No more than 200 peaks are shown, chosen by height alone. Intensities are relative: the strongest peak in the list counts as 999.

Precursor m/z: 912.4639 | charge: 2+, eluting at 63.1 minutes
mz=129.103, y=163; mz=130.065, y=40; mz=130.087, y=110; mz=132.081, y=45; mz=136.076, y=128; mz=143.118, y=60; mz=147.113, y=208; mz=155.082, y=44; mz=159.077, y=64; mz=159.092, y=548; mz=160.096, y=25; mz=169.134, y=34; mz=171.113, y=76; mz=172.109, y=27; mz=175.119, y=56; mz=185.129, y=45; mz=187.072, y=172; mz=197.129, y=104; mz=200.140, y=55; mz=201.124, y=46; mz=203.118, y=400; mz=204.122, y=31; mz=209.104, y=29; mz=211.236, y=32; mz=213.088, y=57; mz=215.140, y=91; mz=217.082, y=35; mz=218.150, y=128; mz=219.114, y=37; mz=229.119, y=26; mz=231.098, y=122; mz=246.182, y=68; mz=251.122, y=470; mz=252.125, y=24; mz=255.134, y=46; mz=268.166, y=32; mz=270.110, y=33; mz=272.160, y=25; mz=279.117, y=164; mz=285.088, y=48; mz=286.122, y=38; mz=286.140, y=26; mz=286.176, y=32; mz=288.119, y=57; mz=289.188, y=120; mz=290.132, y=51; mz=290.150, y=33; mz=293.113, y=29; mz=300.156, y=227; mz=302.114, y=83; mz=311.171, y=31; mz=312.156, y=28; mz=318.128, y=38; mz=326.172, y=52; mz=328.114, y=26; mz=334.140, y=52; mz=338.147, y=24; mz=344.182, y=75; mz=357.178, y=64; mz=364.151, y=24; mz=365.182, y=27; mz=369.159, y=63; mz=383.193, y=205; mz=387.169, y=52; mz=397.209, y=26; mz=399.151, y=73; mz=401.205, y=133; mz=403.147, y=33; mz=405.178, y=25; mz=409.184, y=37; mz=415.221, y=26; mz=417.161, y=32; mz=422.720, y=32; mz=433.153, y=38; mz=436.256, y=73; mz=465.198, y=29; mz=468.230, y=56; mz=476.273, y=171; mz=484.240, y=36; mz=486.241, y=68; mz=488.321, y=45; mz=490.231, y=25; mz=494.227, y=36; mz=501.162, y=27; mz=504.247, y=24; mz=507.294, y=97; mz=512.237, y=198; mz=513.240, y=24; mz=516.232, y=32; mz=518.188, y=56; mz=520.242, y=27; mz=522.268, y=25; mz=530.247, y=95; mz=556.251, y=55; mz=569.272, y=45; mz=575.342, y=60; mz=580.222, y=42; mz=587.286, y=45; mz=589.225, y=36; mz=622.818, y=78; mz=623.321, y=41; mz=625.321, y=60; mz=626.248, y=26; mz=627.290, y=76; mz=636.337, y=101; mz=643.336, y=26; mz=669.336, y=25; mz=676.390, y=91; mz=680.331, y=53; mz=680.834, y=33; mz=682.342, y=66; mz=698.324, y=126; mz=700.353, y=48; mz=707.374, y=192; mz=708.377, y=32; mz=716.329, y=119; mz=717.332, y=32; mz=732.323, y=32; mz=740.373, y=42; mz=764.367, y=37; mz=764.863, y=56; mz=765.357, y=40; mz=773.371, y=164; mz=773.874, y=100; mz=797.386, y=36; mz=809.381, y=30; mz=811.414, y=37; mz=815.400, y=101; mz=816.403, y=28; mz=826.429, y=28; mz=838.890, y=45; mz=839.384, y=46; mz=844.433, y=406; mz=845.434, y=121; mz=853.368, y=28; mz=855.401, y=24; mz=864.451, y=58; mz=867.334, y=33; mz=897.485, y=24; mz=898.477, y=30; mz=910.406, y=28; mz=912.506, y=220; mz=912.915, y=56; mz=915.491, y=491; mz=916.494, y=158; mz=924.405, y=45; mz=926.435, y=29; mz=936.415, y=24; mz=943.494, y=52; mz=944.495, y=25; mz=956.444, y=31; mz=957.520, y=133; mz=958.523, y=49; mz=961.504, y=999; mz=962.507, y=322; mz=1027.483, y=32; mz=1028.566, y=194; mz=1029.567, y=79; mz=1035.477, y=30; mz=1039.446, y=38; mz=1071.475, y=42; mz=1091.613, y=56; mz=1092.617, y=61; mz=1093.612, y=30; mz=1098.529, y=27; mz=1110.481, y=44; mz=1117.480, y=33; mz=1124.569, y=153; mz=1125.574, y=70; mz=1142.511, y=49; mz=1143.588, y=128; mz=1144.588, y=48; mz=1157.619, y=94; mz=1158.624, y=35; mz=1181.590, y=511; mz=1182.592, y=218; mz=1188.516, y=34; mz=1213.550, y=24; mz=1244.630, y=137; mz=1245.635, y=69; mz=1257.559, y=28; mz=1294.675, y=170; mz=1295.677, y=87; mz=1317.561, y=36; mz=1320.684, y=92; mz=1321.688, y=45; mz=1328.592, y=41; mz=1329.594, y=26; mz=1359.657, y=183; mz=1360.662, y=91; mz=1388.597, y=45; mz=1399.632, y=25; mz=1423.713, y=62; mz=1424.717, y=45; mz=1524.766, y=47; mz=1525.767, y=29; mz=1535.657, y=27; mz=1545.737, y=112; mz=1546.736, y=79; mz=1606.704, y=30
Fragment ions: 147.113 is y1, 246.182 is y2, 476.273 is y4, 575.342 is y5, 676.390 is y6, 864.451 is y8, 961.504 is y9, 1124.569 is y10, 1181.590 is y11, 1294.675 is y12, 1423.713 is y13, 1524.766 is y14, 187.072 is b2, 300.156 is b3, 401.205 is b4, 530.247 is b5, 643.336 is b6, 700.353 is b7, 129.103 is y1-H2O, 130.087 is y1-NH3, 943.494 is y9-H2O, 383.193 is b4-H2O, 512.237 is b5-H2O, 625.321 is b6-H2O, 682.342 is b7-H2O, 159.077 is a2, 272.160 is a3, 268.166 is int(ALT-H2O), 286.122 is int(PGM), 286.176 is int(ALT), 326.172 is int(LTE-H2O), 344.182 is int(LTE), 387.169 is int(PGMT), 415.221 is int(ALTE), 486.241 is int(PGMTV), 587.286 is int(PGMTVT), 136.076 is imm(Y), 513.240 is b5-H2O M+1, 944.495 is y9-H2O M+1, 962.507 is y9 M+1, 1125.574 is y10 M+1, 1182.592 is y11 M+1, 1295.677 is y12 M+1, 1424.717 is y13 M+1, 1525.767 is y14 M+1
Hits:
1) DALTELGYPGMTVTEVK - 99%
PTMs: none
Calculated monoisotopic mass: 1822.9023 Da

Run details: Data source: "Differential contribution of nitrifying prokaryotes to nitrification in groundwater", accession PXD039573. Conditions of this sample: material: groundwater filter biomass (0.2 µm); setting: karstic carbonate rock aquifer groundwater; extract: phenol-chloroform protein extract, in-gel tryptic digest. The protein sample was treated with trypsin for digestion. The fragmentation method was HCD, and the measurements were made on Q Exactive HF.